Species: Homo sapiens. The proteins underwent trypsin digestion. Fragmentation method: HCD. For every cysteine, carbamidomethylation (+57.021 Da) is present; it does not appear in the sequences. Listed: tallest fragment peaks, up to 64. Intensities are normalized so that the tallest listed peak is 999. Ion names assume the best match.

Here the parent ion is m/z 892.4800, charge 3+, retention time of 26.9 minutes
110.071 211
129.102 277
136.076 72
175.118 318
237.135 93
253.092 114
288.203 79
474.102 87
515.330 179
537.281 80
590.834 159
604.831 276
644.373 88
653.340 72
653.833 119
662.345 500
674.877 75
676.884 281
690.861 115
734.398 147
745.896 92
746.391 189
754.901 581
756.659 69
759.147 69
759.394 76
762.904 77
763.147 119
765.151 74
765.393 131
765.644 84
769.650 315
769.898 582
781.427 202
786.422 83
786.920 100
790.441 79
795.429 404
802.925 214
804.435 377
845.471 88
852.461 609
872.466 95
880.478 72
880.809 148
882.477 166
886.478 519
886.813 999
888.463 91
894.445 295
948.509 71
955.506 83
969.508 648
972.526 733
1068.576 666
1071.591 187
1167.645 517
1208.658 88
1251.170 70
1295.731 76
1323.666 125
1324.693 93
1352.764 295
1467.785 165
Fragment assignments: [(110.071, "H immonium"), (175.118, "y1"), (237.135, "internal VH"), (253.092, "internal HD"), (288.203, "y2"), (515.330, "y4"), (604.831, "b10++"), (644.373, "y5"), (653.340, "b11-H2O++"), (653.833, "b11-NH3++"), (662.345, "b11++"), (676.884, "y12++"), (690.861, "b12++"), (734.398, "y13++"), (745.896, "b13-H2O++"), (746.391, "b13-NH3++"), (754.901, "b13++"), (781.427, "y6"), (795.429, "b14-H2O++"), (802.925, "y14++"), (804.435, "b14++"), (852.461, "y15++"), (882.477, "y7"), (886.478, "p-H2O+++"), (886.813, "p-NH3+++"), (955.506, "b8-NH3"), (969.508, "y8"), (972.526, "b8"), (1068.576, "y9"), (1071.591, "b9"), (1167.645, "y10"), (1208.658, "b10"), (1251.170, "b22++"), (1295.731, "y11"), (1323.666, "b11"), (1352.764, "y12"), (1467.785, "y13")]
Candidate: QIRTKVMDVHDGKVVSTHEQVLR
Match confidence: almost certain
PTMs: none | Chemical formula: C114H195N37O35S | Precursor mass error: -5.8 ppm | Explained intensity: 75% | Bonds covered: 14 of 22 | Protein match: Keratin, type I cytoskeletal 14 (KRT14, P02533) | Position in protein: 447-469 | Measured neutral mass: 2674.418 Da | Stretches of unproven order: Q1-D8, Q20-V21